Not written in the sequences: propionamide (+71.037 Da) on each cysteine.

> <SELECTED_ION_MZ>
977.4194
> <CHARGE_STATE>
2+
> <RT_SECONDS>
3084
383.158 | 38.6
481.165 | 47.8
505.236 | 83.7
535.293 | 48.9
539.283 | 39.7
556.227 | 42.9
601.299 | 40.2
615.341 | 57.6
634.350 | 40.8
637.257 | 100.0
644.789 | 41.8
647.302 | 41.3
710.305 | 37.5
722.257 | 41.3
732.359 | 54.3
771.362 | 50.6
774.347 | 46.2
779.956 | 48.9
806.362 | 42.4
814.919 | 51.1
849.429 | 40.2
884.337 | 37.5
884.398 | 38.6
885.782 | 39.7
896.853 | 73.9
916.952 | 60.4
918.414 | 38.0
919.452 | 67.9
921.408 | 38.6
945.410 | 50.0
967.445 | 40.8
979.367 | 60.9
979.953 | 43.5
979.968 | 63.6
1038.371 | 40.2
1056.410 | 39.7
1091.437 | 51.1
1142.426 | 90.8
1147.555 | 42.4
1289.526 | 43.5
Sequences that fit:
  EGITTYFSGNCTM(ox)EDAK (90%)
Formula: C81H124N20O32S2; Calculated monoisotopic mass: 1952.8132 Da; Precursor error: +5.7 ppm; Share of listed intensity explained: 16%; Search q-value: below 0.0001; Protein: Dipeptidyl peptidase 3 (DPP3, Q9NY33); Residues: 166-182; Organism: Homo sapiens
Peaks accounted for: 647.302 (b6-H2O+); 710.305 (y6+); 884.337 (y7+); 884.398 (y15++); 1038.371 (y9-NH3+); 1142.426 (y10+); 1289.526 (y11+)

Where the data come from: In terms of species, the sample is from Homo sapiens. Proteins were cut into peptides with trypsin. Instrument of acquisition: timsTOF Pro.